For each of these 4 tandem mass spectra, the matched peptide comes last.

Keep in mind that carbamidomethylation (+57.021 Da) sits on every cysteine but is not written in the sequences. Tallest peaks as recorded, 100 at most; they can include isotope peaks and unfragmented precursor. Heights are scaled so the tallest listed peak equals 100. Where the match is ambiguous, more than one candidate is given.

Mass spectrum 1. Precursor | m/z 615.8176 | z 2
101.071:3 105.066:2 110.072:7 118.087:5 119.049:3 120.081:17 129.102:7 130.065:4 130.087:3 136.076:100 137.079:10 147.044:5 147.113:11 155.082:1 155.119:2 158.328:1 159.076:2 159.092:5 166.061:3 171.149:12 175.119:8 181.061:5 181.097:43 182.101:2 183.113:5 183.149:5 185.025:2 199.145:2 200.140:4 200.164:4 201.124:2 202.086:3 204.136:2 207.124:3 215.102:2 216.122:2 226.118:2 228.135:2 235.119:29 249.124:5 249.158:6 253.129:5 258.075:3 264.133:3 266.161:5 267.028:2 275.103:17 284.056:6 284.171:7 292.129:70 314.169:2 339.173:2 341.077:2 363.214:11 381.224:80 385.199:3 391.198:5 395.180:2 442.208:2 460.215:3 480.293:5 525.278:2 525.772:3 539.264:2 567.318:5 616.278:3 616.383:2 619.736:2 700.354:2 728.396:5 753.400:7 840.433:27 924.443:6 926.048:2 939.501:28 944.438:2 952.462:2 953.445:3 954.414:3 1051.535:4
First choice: YQVSWSVPHK
Posterior probability: 99%
Calculated mass: 1229.6193 Da
Intensity explained: 68%
Protein match: Translocon-associated protein subunit delta (ssr4, Q6IQ57)
Organism: Danio rerio
Assigned peaks:
mz,ion
101.07,immonium Q
110.07,immonium H
129.10,y1-H2O
130.09,y1-NH3
136.08,immonium Y
137.08,immonium Y M+1
147.11,y1
159.09,immonium W
200.14,int. QV-CO
207.12,int. PH-CO
228.14,int. QV
235.12,int. PH
264.13,a2
266.16,y2-H2O
275.10,b2-NH3
284.17,y2
292.13,b2
363.21,y3-H2O
381.22,y3
391.20,b3
460.22,b4-H2O
480.29,y4
525.28,y9-H2O++
525.77,y9-NH3++
567.32,y5
753.40,y6
840.43,y7
939.50,y8

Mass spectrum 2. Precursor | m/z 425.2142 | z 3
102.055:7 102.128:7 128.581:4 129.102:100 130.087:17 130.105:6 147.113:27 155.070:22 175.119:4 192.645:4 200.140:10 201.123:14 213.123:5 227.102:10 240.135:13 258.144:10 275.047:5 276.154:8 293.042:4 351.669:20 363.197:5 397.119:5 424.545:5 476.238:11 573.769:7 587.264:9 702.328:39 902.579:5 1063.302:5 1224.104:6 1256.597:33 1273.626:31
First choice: KEDAKPEAEEK
Posterior probability: 99%
Calculated mass: 1272.6198 Da
Intensity explained: 65%
Protein match: Non-histone chromosomal protein HMG-14A-like (hmgn1a, A0A0R4IWN8)
Organism: Danio rerio
Assigned peaks:
mz,ion
102.06,immonium E
129.10,y1-H2O
130.09,y1-NH3
130.11,y1-H2O M+1
147.11,y1
240.14,b2-H2O
258.14,b2
276.15,y2
351.67,y6++
476.24,y4
587.26,y5-H2O
702.33,y6
1273.63,precursor

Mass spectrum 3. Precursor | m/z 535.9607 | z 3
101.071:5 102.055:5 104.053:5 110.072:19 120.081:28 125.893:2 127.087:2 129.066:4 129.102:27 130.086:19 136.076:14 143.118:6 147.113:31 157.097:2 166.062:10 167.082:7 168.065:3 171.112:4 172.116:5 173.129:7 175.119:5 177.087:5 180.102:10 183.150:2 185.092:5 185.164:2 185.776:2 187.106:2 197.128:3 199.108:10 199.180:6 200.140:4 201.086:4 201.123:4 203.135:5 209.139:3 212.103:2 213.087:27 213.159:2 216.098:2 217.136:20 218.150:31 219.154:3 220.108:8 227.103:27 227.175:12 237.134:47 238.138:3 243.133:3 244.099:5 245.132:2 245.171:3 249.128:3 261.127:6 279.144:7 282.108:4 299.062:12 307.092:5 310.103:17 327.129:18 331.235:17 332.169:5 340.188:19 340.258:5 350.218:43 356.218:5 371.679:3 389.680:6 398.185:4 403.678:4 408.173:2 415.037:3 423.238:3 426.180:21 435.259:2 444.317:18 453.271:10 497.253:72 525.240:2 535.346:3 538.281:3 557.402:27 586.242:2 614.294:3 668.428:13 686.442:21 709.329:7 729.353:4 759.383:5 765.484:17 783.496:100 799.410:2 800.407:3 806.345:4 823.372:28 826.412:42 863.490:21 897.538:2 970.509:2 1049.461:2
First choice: VHIM(+15.99)PDNPEILLAK
Posterior probability: 99%
Calculated mass: 1604.8596 Da
Intensity explained: 67%
Protein match: Nebulin isoform X1 (neb, A0AC58GGB3)
Organism: Danio rerio
Assigned peaks:
mz,ion
102.06,immonium E
104.05,immonium M
110.07,immonium H
129.10,y1-H2O
130.09,y1-NH3
147.11,y1
185.09,int. PD-CO
199.11,int. PE-CO
199.18,int. IL-CO
200.14,y2-H2O
201.12,y2-NH3
209.14,a2
212.10,int. NP
213.09,int. PD
218.15,y2
219.15,y2 M+1
227.10,int. PE
227.18,int. IL
237.13,b2
238.14,b2 M+1
243.13,int. EI
249.13,b4++
261.13,int. IM(+15.99)
327.13,int. PDN
331.24,y3
340.19,int. PEI
340.26,int. ILL
350.22,b3
356.22,int. EIL
398.19,int. HIM(+15.99)
403.68,b7-NH3++
444.32,y4
453.27,int. PEIL
497.25,b4
525.24,b9++
557.40,y5
668.43,y6-H2O
686.44,y6
709.33,b6
765.48,y7-H2O
783.50,y7
806.35,b7-NH3
823.37,b7
897.54,y8
1049.46,b9

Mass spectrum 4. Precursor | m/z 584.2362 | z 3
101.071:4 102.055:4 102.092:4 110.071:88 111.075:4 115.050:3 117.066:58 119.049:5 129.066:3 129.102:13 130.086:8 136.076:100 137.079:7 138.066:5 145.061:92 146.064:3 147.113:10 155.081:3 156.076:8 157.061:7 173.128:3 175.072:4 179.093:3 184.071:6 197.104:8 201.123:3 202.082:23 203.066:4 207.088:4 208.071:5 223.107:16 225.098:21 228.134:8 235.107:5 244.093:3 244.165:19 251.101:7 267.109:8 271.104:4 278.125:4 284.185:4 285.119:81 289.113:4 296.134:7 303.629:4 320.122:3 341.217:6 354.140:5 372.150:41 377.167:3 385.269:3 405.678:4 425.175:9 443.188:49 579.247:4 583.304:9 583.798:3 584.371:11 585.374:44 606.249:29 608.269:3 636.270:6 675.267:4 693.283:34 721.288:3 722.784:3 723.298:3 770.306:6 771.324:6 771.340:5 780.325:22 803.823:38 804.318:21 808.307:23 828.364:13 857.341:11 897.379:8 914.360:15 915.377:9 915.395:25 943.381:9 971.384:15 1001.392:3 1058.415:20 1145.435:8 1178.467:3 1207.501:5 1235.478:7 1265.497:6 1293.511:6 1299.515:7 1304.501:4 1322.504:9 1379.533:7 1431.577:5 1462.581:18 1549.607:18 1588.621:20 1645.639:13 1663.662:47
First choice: SGGSYRDGYDSYASHE
Posterior probability: 99%
Calculated mass: 1749.6867 Da
Intensity explained: 75%
Protein match: Cold inducible RNA binding protein b isoform X1 (cirbpb, A0AC58IF24)
Organism: Danio rerio
Assigned peaks:
mz,ion
102.06,immonium E
110.07,immonium H
111.08,immonium H M+1
115.05,int. GG
117.07,a2
136.08,immonium Y
137.08,immonium Y M+1
145.06,b2
146.06,b2 M+1
175.07,int. DS-CO
184.07,b3-H2O
197.10,int. SH-CO
202.08,b3
203.07,int. DS
207.09,int. SH-H2O
223.11,int. SY-CO
225.10,int. SH
235.11,int. YA
251.10,int. SY
267.11,y2-H2O
271.10,b4-H2O
278.13,int. ASH-H2O
285.12,y2
289.11,b4
296.13,int. ASH
303.63,y5++
354.14,y3-H2O
372.15,y3
425.18,y4-H2O
443.19,y4
606.25,y5
608.27,b6
675.27,y6-H2O
693.28,y6
722.78,y12-H2O++
723.30,b7
780.33,b8
803.82,y14++
804.32,y14++ M+1
808.31,y7
915.40,a9
943.38,b9
1058.42,b10
1145.44,b11
1299.52,y11
1379.53,b13
1462.58,y12
1549.61,y13
1588.62,y14-H2O
1645.64,y15-H2O
1663.66,y15

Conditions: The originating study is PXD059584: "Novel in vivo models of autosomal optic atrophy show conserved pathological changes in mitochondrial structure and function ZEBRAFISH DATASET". The sample was taken from Danio rerio. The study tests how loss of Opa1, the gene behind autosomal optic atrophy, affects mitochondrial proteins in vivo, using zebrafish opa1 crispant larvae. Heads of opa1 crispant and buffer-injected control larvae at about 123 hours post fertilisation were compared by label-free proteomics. Peptides were generated by digestion with trypsin. Spectra were acquired on Q Exactive. The peak lists were processed by MaxQuant, which moves fragments of known charge to their 1+ m/z.